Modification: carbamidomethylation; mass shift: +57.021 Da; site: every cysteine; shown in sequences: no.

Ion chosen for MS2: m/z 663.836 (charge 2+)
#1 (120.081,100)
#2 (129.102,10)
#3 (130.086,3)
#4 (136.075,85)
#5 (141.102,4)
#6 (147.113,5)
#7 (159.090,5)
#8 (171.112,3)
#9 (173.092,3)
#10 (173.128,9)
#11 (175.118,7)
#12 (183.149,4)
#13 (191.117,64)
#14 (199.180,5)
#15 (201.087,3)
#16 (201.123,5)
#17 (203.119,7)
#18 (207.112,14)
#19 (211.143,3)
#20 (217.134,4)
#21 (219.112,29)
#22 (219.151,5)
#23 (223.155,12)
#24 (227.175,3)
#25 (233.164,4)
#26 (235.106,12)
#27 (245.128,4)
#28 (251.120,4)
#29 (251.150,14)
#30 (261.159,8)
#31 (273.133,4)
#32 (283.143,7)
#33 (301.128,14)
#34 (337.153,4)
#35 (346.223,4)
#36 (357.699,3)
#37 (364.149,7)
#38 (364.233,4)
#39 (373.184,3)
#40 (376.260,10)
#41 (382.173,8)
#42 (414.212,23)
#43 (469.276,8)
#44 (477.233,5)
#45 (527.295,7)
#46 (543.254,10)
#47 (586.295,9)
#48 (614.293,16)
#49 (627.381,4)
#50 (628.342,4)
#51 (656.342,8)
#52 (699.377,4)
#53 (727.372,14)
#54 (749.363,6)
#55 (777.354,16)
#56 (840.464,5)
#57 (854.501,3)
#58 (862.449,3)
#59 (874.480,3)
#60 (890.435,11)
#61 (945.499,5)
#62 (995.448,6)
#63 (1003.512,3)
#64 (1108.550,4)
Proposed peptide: AFYAELYHIIS, 60%
Observed mass: 1325.657 Da
Peak assignments:
#1 (120.081,100) <imm. F>
#2 (129.102,10) <n/a>
#3 (130.086,3) <n/a>
#4 (136.075,85) <imm. Y>
#5 (141.102,4) <n/a>
#6 (147.113,5) <n/a>
#7 (159.090,5) <n/a>
#8 (171.112,3) <n/a>
#9 (173.092,3) <internal AE-CO>
#10 (173.128,9) <n/a>
#11 (175.118,7) <n/a>
#12 (183.149,4) <n/a>
#13 (191.117,64) <a2>
#14 (199.180,5) <internal II-CO>
#15 (201.087,3) <internal AE>
#16 (201.123,5) <y2-H2O>
#17 (203.119,7) <n/a>
#18 (207.112,14) <internal YA-CO>
#19 (211.143,3) <n/a>
#20 (217.134,4) <n/a>
#21 (219.112,29) <b2>
#22 (219.151,5) <n/a>
#23 (223.155,12) <internal HI-CO>
#24 (227.175,3) <internal II>
#25 (233.164,4) <n/a>
#26 (235.106,12) <internal YA>
#27 (245.128,4) <n/a>
#28 (251.120,4) <n/a>
#29 (251.150,14) <internal HI>
#30 (261.159,8) <n/a>
#31 (273.133,4) <internal YH-CO>
#32 (283.143,7) <n/a>
#33 (301.128,14) <internal YH>
#34 (337.153,4) <n/a>
#35 (346.223,4) <n/a>
#36 (357.699,3) <n/a>
#37 (364.149,7) <internal YAE>
#38 (364.233,4) <internal HII>
#39 (373.184,3) <n/a>
#40 (376.260,10) <n/a>
#41 (382.173,8) <b3>
#42 (414.212,23) <internal LYH>
#43 (469.276,8) <y4>
#44 (477.233,5) <internal YAEL>
#45 (527.295,7) <internal LYHI>
#46 (543.254,10) <internal ELYH>
#47 (586.295,9) <n/a>
#48 (614.293,16) <n/a>
#49 (627.381,4) <n/a>
#50 (628.342,4) <n/a>
#51 (656.342,8) <n/a>
#52 (699.377,4) <n/a>
#53 (727.372,14) <n/a>
#54 (749.363,6) <n/a>
#55 (777.354,16) <n/a>
#56 (840.464,5) <n/a>
#57 (854.501,3) <n/a>
#58 (862.449,3) <n/a>
#59 (874.480,3) <y7>
#60 (890.435,11) <n/a>
#61 (945.499,5) <y8>
#62 (995.448,6) <b8>
#63 (1003.512,3) <n/a>
#64 (1108.550,4) <b9>

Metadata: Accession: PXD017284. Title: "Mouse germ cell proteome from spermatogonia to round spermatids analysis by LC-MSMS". Biological source: Mus musculus. Sample details: material: male germ cells; fraction: fraction 5. The digesting enzyme was trypsin. Instrument: Q Exactive HF; fragmentation: HCD.